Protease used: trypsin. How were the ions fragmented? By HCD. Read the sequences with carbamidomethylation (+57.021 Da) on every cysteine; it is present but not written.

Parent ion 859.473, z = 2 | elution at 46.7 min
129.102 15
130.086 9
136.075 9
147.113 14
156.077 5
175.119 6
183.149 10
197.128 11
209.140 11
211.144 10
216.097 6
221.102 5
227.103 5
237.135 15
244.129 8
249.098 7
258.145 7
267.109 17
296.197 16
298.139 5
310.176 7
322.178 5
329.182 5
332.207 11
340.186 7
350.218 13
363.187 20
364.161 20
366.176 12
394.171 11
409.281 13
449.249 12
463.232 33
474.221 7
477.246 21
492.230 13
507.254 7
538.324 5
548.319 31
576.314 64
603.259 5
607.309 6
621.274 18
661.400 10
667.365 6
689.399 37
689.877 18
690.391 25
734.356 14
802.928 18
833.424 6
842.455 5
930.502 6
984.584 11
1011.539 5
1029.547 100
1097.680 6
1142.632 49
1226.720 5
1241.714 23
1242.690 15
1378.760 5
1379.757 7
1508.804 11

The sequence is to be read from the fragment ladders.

The neutral mass is 1716.931 Da for the 2+ precursor at m/z 859.473.

With water plus a proton (19.018) as the starting point, the y ladder from the C-terminus reads:
y1 147.113: +128.095 = K
y3 363.187: +216.074 = a mass that would fit D + T, or E + S
y4 492.230: +129.043 = E
y5 621.274: +129.044 = E
y6 734.356: +113.082 = L/I
y7 833.424: +99.068 = V
y9 1029.547: +196.123 = a mass that would fit P + V
y10 1142.632: +113.085 = L/I
y12 1378.760: +236.128 = a mass that would fit H + V
Difference between MH+ and the last y ion: 339.18 = an unresolved gap

With a proton (1.007) as the starting point, the b ladder from the N-terminus reads:
b2 211.144: +210.137 = a mass that would fit L/I + P
b3 340.186: +129.042 = E
b4 477.246: +137.060 = H
b5 576.314: +99.068 = V
b6 689.399: +113.085 = L/I
b? 984.584: +295.185 = an unresolved gap
b? 1097.680: +113.096 = L/I
b? 1226.720: +129.040 = E

Result: (210.137 Da)EHVL(196.123 Da)VLEE(216.074 Da)K, incomplete where a mass is shown. L is written for L/I.

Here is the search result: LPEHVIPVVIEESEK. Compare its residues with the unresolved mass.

LP accounts for the 210.137 gap (calc. 210.137).
PV accounts for the 196.123 gap (calc. 196.121).
SE accounts for the 216.074 gap (calc. 216.075).
Its calculated mass is 1716.930 Da, and the precursor gives 1716.931.

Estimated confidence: 99%
Fragment ions:
147.113,y1
363.187,y3
492.230,y4
621.274,y5
734.356,y6
833.424,y7
1029.547,y9
1142.632,y10
1378.760,y12
689.877,y12^2
802.928,y14^2
211.144,b2
340.186,b3
477.246,b4
576.314,b5
689.399,b6
984.584,b9
1097.680,b10
1226.720,b11
129.102,y1-H2O
130.086,y1-NH3
258.145,y2-H2O
474.221,y4-H2O
603.259,y5-H2O
1011.539,y9-H2O
322.178,b3-H2O
183.149,a2
449.249,a4
548.319,a5
661.400,a6
197.128,internal-PV
209.140,internal-HV-CO
227.103,internal-PE
237.135,internal-HV
249.098,internal-EH-H2O
267.109,internal-EH
296.197,internal-PVV
350.218,internal-HVI
364.161,internal-PEH
366.176,internal-EHV
409.281,internal-VIPV
463.232,internal-PEHV
538.324,internal-PVVIE
667.365,internal-PVVIEE
1379.757,y12+i